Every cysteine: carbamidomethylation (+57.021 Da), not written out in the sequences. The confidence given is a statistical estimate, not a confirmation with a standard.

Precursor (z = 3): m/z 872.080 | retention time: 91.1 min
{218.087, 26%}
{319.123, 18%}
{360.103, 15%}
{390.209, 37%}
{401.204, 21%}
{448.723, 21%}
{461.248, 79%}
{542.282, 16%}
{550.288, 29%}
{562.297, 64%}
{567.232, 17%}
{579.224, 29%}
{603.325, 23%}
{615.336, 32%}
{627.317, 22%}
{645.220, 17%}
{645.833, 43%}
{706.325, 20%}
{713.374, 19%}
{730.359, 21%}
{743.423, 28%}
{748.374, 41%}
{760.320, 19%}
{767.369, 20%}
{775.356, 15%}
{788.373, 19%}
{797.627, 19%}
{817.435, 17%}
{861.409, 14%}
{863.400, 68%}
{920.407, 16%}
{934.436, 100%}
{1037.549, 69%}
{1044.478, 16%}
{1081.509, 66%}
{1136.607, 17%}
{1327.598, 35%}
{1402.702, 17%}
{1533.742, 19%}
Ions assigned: y3+ +SQR 390.209; y4+ +A 461.248; y5+ +T 562.297; y6+ +W 748.374; y7+ +D 863.400; y8+ +A 934.436; y9+ +F 1081.509; b4+ 401.204; b6+ +TL 615.336; b7+ +D 730.359; b8+ +M 861.409; b13+ 1402.702; b14+ +M 1533.742; b10-H2O+ 1044.478
Peptide call: ALSETLDMNSLLNMFADWTASQR
Chance of being right: 99%
Modified residues: none; Elemental formula: C112H176N30O38S2; Calculated monoisotopic mass: 2613.2203 Da; Bond coverage: 12 of 22; Stretches of unproven order: A1-E4, T5-L6, N9-N13, S21-R23

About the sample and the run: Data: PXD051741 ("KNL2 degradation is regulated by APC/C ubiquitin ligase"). Species of origin: Arabidopsis thaliana. The digestion used trypsin. The mass spectrometer used for acquisition was maXis.